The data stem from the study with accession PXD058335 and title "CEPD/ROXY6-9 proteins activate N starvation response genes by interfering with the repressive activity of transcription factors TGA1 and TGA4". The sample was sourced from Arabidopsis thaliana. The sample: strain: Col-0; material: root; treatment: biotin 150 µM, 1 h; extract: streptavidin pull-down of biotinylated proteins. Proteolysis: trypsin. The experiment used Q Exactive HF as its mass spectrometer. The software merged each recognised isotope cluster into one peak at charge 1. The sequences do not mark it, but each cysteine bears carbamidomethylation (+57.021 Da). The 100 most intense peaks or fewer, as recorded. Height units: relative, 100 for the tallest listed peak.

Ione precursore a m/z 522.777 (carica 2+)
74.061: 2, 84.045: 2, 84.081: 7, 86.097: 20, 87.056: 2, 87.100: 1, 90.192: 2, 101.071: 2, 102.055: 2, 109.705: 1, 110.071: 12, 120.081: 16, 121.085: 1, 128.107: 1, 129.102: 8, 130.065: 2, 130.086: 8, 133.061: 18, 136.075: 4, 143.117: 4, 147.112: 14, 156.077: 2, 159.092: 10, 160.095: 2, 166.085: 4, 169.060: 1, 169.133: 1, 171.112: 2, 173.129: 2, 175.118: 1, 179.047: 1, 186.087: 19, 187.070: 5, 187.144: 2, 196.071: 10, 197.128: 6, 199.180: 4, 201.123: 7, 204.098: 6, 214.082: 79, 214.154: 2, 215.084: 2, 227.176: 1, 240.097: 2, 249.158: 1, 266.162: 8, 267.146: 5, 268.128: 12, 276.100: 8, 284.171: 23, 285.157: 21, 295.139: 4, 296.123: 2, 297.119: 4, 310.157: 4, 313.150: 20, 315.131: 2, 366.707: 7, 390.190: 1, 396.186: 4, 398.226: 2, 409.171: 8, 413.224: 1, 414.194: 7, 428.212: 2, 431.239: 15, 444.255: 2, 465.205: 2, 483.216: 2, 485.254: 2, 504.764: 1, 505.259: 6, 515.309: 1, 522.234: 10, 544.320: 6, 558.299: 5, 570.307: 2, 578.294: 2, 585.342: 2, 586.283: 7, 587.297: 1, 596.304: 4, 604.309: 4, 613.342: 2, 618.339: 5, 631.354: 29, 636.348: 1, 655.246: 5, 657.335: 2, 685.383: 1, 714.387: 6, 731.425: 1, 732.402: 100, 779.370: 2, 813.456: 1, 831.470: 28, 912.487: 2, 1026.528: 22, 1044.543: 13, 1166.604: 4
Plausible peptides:
  [+27.9949]-NAVTSIFHK, fairly high
Chemical formula: C47H73N13O14; Monoisotopic mass: 1043.5400 Da; Matched intensity: 70%; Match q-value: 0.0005; Order taken from the database: N1-A2
Peak assignments:
74.061,imm T
84.081,imm K-NH3
86.097,imm L/I
87.056,imm N
87.100,imm L/I isotope
110.071,imm H
120.081,imm F
121.085,imm F isotope
129.102,y1-H2O+
130.086,y1-NH3+
143.117,AV-CO internal
147.112,y1+
171.112,AV internal
173.129,VT-CO internal
186.087,a2+
196.071,b2-H2O+
201.123,VT internal
214.082,b2+
215.084,b2+ isotope
266.162,y2-H2O+
267.146,y2-NH3+
284.171,y2+
285.157,a3+
295.139,b3-H2O+
296.123,b3-NH3+
313.150,b3+
366.707,y6++
396.186,b4-H2O+
414.194,b4+
431.239,y3+
483.216,b5-H2O+
544.320,y4+
596.304,b6-H2O+
613.342,y5-H2O+
631.354,y5+
714.387,y6-H2O+
732.402,y6+
813.456,y7-H2O+
831.470,y7+
1044.543,p+